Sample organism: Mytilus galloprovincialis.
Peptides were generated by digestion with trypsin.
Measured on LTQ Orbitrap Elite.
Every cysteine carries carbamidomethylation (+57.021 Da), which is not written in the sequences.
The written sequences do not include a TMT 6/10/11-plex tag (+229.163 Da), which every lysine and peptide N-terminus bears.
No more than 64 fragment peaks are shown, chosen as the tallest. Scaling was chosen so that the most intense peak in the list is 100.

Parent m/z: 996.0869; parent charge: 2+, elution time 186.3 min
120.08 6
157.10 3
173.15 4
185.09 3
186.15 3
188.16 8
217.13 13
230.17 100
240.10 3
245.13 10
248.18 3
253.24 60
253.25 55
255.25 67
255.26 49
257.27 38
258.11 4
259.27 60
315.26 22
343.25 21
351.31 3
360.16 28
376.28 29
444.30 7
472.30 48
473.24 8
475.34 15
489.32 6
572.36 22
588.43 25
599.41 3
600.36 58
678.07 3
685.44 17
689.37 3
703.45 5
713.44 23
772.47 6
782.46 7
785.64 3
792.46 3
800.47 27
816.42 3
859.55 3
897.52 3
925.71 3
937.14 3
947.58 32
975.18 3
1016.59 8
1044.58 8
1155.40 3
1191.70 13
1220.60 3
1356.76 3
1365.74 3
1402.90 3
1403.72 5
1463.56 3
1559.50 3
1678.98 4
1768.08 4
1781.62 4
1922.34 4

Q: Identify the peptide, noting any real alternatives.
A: {"IEQISPFPFDLVK": 0.99}

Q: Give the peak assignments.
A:
* 376.28 = y1
* 475.34 = y2
* 588.43 = y3
* 703.45 = y4
* 947.58 = y6
* 1191.70 = y8
* 343.25 = b1
* 472.30 = b2
* 600.36 = b3
* 713.44 = b4
* 800.47 = b5
* 897.52 = b6
* 1044.58 = b7
* 685.44 = y4-H2O
* 782.46 = b5-H2O
* 315.26 = a1
* 444.30 = a2
* 572.36 = a3
* 772.47 = a5
* 1016.59 = a7
* 360.16 = int PFD
* 473.24 = int PFDL
* 120.08 = F immonium
* 230.17 = intact tag

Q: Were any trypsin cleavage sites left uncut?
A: Missed cleavages: none.

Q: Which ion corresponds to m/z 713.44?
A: The peak at m/z 713.44 is b4: the first 4 residues (IEQI), charge 1+.